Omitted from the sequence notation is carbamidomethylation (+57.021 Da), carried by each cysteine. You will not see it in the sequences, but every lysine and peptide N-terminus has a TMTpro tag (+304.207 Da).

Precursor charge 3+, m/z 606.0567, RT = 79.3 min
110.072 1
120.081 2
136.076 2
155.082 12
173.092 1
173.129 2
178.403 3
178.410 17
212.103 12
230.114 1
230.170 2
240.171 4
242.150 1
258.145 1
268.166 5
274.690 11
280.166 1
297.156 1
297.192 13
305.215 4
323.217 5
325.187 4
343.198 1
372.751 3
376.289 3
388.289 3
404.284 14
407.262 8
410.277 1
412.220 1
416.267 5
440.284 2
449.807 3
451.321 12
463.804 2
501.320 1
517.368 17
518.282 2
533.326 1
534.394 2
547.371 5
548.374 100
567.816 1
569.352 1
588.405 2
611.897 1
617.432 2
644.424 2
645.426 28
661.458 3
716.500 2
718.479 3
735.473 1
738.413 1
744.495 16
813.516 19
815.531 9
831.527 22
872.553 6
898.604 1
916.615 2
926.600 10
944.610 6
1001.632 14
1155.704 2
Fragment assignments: 451.321 y1; 548.374 y2; 274.690 y2++; 661.458 y3; 718.479 y4; 815.531 y5; 872.553 y6; 404.284 b1; 517.368 b2; 645.426 b3; 744.495 b4; 831.527 b5; 944.610 b6; 1001.632 b7; 1155.704 b9; 644.424 y3-NH3; 813.516 b5-H2O; 926.600 b6-H2O; 376.289 a1; 617.432 a3; 716.500 a4; 916.615 a6; 155.082 internal GP; 212.103 internal GPG; 242.150 internal LQ; 258.145 internal SIG; 268.166 internal IGP; 325.187 internal IGPG; 305.215 tag ion
First choice: VLQVSIGPGLPK
Probability correct: 0.99
Mods: only the fixed ones | Chemical formula: C72[13C]14H148N16[15N]4O21 | Calculated monoisotopic mass: 1815.1479 Da | Error: +0.2 ppm | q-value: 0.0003 | Protein match: Unconventional myosin-Ie (MYO1E, Q12965) | Organism: Homo sapiens | Neutral mass: 1815.148 Da

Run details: The sample was prepared from Homo sapiens. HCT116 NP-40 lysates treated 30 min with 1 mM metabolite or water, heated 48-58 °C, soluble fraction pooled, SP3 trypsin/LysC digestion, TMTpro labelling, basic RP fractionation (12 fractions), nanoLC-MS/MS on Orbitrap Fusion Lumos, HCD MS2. Conditions of this sample: strain: HCT116; material: cell lysate; extract: soluble fraction after 48-58 °C heat gradient; multiplexed treatments: water control, O-acetyl-ADP-ribose, ADP-ribose, nicotinamide, NAD, AMP (1 mM each). The protein sample was treated with trypsin for digestion. The peptide ions were fragmented by HCD; the mass spectrometer was Orbitrap Fusion Lumos.